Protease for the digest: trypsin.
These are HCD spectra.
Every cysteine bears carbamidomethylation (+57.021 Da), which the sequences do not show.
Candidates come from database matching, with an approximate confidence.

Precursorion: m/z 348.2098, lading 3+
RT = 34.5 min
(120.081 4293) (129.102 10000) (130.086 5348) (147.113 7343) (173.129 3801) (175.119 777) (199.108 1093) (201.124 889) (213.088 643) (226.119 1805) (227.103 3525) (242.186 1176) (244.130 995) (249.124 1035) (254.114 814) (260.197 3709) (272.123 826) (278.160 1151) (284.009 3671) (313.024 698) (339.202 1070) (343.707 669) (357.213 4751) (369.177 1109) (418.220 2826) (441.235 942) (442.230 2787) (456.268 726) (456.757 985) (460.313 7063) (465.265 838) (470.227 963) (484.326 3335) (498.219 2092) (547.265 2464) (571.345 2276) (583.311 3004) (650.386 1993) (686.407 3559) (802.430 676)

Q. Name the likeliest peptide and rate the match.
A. LKDPELSLK (almost certain)

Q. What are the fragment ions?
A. 147.113: y1, 260.197: y2, 460.313: y4, 686.407: y6, 343.707: y6 2+, 465.265: y8 2+, 242.186: b2, 357.213: b3, 583.311: b5, 129.102: y1-H2O, 130.086: y1-NH3, 571.345: y5-H2O, 456.268: y8-H2O 2+, 456.757: y8-NH3 2+, 339.202: b3-H2O, 173.129: internal LS-CO, 199.108: internal PE-CO, 201.124: internal LS, 213.088: internal DP, 227.103: internal PE, 244.130: internal KD, 470.227: internal KDPE

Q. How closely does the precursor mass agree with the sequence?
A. Calculation gives m/z 348.2096, hence an error of +0.5 ppm.

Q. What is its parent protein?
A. Vascular endothelial growth factor receptor 1 (FLT1, P17948), residues 29 to 37.

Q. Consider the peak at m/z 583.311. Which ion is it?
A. m/z 583.311 = b5; the first 5 residues (LKDPE), charge 1+.